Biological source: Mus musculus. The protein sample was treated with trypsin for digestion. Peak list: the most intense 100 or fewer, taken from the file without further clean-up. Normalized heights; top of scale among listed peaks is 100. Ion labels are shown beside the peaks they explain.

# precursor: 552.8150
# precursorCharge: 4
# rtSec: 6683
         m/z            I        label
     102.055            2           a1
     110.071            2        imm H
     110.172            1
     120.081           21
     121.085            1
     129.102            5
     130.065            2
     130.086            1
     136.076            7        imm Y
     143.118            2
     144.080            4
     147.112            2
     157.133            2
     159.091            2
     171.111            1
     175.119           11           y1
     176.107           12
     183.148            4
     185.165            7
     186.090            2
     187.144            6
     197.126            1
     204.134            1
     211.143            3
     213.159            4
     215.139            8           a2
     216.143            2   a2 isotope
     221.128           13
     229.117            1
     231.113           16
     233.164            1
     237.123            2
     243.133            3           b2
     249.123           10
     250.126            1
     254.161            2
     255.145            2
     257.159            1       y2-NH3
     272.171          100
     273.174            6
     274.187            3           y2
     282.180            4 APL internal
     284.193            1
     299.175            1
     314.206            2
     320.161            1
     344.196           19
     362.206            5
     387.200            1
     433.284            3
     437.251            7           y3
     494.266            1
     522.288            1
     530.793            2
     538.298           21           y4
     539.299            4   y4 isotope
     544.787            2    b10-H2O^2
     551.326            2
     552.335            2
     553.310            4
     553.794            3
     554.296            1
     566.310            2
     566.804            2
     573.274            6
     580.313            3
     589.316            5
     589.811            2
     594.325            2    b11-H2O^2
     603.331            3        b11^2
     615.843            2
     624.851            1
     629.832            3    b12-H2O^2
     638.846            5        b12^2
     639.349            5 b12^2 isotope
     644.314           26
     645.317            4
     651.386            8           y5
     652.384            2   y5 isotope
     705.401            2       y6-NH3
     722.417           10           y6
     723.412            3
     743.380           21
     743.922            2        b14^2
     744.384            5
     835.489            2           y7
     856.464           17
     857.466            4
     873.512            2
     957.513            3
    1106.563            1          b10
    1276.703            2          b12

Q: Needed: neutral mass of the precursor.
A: First m/z − 1.00728, then × 4: 2207.231 Da.

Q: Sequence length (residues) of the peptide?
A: The peptide has 20 residues.

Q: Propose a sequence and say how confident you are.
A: {"ELIDHKADLAVAPLAITYVR": 0.99}

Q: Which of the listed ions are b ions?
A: b2, b10, b11, b12 and b14.

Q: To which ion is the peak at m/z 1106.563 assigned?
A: The peak at m/z 1106.563 belongs to b10, i.e. the first 10 residues (ELIDHKADLA), charge 1+.

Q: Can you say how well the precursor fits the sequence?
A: The expected m/z is 552.8151, making the error -0.2 ppm.

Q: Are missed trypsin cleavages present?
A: After K6; 1 in total.